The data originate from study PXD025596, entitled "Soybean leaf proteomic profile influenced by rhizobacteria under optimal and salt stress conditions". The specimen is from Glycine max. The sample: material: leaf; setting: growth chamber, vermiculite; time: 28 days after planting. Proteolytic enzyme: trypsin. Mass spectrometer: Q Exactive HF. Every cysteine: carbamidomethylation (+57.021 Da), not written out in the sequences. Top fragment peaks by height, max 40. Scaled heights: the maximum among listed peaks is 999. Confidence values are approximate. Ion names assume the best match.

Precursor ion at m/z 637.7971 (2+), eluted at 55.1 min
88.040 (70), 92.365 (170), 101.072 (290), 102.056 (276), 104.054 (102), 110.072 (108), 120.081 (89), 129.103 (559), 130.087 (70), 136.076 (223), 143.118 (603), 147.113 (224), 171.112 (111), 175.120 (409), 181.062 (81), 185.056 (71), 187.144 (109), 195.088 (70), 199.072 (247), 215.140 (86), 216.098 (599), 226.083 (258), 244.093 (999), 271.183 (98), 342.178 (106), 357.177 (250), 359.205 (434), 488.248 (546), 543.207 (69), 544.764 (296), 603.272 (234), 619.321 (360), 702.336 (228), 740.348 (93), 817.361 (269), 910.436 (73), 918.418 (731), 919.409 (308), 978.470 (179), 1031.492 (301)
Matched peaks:
175.120 y1 +R
359.205 y3 +PS
488.248 y4 +E
603.272 y5 +D
702.336 y6 +V
817.361 y7 +D
918.418 y8 +T
1031.492 y9 +I
244.093 b2 +NE
357.177 b3 +I
342.178 y3-NH3
226.083 b2-H2O
216.098 a2
187.144 IT-CO internal
215.140 IT internal
88.040 immonium D
102.056 immonium E
Assignment: NEITDVDEPSR, probability 0.99
PTMs: none; Share of listed intensity explained: 57%; Bonds covered: 8 of 10; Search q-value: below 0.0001